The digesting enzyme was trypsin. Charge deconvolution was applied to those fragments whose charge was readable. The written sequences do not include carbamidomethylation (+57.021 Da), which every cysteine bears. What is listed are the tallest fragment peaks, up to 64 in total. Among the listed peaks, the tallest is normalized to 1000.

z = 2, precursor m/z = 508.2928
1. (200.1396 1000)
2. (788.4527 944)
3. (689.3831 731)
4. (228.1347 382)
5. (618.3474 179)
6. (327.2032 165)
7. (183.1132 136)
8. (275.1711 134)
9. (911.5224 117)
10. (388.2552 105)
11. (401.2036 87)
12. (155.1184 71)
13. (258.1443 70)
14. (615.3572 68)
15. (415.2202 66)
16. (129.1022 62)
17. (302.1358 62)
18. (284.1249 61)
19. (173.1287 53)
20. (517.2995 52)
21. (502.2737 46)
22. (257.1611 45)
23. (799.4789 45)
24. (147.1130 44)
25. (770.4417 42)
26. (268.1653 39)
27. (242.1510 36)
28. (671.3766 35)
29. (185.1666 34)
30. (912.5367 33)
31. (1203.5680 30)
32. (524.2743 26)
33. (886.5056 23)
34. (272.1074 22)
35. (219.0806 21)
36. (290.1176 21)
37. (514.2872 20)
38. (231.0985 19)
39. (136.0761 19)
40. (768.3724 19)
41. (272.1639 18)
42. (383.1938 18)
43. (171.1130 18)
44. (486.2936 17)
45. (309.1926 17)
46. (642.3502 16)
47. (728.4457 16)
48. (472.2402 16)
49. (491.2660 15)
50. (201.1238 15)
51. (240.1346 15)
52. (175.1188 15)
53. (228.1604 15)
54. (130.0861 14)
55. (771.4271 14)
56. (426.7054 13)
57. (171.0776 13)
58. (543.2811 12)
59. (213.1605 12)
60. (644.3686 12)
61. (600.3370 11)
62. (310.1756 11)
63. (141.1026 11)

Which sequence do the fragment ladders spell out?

For precursor m/z 508.2928 and charge 2+: neutral mass 1014.571 Da.

The y series goes from the C-terminus, and its starting value is water plus a proton (19.018):
y1 147.1130: +128.0952 = K
y2 275.1711: +128.0581 = Q
y3 388.2552: +113.0841 = L/I
y4 517.2995: +129.0443 = E
y5 618.3474: +101.0479 = T
y6 689.3831: +71.0357 = A
y7 788.4527: +99.0696 = V
Last y -> MH+ (whole peptide): 227.13 = a gap that could be A + R, or L/I + N, or Q + V

The b series is read from the N-terminus and starts from a proton (1.007):
b2 228.1347: +227.1274 = a gap that could be A + R, or L/I + N, or Q + V
b3 327.2032: +99.0685 = V

Partial sequence: <gap 227.1274>VATELQK. Any L could be I.

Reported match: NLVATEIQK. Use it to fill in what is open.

Gap 227.1274 -> NL (227.127)
Total: 1014.571 Da calculated, 1014.571 Da from the precursor.

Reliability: near certain
Explained peaks: 129.1022 -> y1-18, 130.0861 -> y1-17, 147.1130 -> y1, 171.1130 -> int. VA, 185.1666 -> int. LV-28, 200.1396 -> a2, 213.1605 -> int. LV, 228.1347 -> b2, 231.0985 -> int. TE, 242.1510 -> int. IQ, 257.1611 -> y2-18, 258.1443 -> y2-17, 275.1711 -> y2, 284.1249 -> int. ATE-18, 302.1358 -> int. ATE, 309.1926 -> b3-18, 310.1756 -> b3-17, 327.2032 -> b3, 388.2552 -> y3, 401.2036 -> int. VATE, 415.2202 -> int. ATEI, 472.2402 -> int. TEIQ, 517.2995 -> y4, 600.3370 -> y5-18, 618.3474 -> y5, 671.3766 -> y6-18, 689.3831 -> y6, 770.4417 -> y7-18, 771.4271 -> y7-17, 788.4527 -> y7